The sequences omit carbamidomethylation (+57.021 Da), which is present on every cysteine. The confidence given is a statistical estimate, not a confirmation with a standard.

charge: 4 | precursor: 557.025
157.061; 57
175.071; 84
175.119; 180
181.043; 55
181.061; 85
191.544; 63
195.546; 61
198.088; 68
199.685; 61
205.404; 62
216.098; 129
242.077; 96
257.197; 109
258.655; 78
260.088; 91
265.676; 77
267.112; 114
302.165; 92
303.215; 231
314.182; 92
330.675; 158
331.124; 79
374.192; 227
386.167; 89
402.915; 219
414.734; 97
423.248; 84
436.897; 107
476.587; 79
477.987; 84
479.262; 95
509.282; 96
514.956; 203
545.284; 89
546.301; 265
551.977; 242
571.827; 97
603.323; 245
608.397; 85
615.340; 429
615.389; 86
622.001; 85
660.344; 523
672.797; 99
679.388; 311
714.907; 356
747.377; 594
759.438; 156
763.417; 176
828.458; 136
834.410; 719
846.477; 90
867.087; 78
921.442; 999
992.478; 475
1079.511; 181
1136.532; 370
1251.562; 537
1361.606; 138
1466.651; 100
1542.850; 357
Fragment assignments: y1 +R (175.119) | y2 +K (303.215) | y5 +GGE (546.301) | y6 +G (603.323) | y6++ (302.165) | y7 +G (660.344) | y7++ (330.675) | y8 +S (747.377) | y8++ (374.192) | y9 +S (834.410) | y10 +S (921.442) | y11 +A (992.478) | y12 +S (1079.511) | y13 +G (1136.532) | y14 +D (1251.562) | y16 +SQ (1466.651) | b2 +KK (257.197) | b6 (615.389) | b8 +GS (759.438) | b9 +S (846.477) | b11++ +QD (545.284) | y15-H2O (1361.606) | b9-H2O (828.458) | b9-H2O++ (414.734) | int. SS-H2O (157.061) | int. SS (175.071) | int. SQ-H2O (198.088) | int. SQ (216.098) | int. DGS-H2O (242.077) | int. DGS (260.088) | int. SQD (331.124)
What it could be:
1) KKVSATGSSQDGSASSSGGGGEKR (0.99)
Molecular formula: C86H149N31O38
Calculated monoisotopic mass: 2224.0680 Da
Protein's organism: Caenorhabditis elegans
Residues the ladder does not order: V3-T6, G7-S8, G20-E22

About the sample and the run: Sample origin: Caenorhabditis elegans. Conditions of this sample: strain: syp-4::ha(ie29); gfp::cosa-1(meIs8); genotype: HA-tagged SYP-4, GFP-tagged COSA-1; material: meiotic nuclei from germline; time: young adult (48 hours after L1); medium: peptone-enriched nematode growth medium with E. coli OP50; treatment: bait: anti-HA antibody (SYP-4::HA); extract: anti-HA immunoprecipitation, in-gel digestion. The sample was digested using chymotrypsin.